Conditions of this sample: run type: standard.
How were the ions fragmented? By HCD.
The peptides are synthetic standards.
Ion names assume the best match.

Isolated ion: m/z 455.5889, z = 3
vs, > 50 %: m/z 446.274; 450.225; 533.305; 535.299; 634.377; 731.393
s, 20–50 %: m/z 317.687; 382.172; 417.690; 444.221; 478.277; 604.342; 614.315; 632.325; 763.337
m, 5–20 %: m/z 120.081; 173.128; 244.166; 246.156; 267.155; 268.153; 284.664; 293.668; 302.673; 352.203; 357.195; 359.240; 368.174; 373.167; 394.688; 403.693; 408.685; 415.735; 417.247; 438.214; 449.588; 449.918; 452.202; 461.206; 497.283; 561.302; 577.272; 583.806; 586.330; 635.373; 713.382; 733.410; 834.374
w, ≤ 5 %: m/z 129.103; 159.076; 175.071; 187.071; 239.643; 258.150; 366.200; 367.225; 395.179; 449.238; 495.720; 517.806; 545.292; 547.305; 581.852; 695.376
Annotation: 129.103 is y1-18; 175.071 is a2; 239.643 is y4^2; 244.166 is y2; 268.153 is y5^2; 317.687 is y6^2; 357.195 is b7-18^2; 366.200 is b7^2; 367.225 is y7^2; 415.735 is b8^2; 417.247 is y12^3; 449.588 is precursor-18^3; 449.918 is precursor-17^3; 478.277 is y4; 517.806 is y10^2; 535.299 is y5; 545.292 is b5; 561.302 is b11^2; 581.852 is y11^2; 614.315 is b6-18; 632.325 is b6; 713.382 is b7-18; 731.393 is b7
Sequence: DSKTLSVVGPHPK
How sure: 99%
Competing matches: none in contention
Calculated monoisotopic mass: 1363.7460 Da | Precursor error: -0.8 ppm | Bond coverage: 9 of 12 | Neutral mass: 1363.745 Da
Likely also present: GFRDTGEASSIAR, charge 3, m/z 456.23; its peaks: 246.156 is y2; 359.240 is y3; 446.274 is y4; 533.305 is y5; 577.272 is b5; 604.342 is y6; 763.337 is b7; 834.374 is b8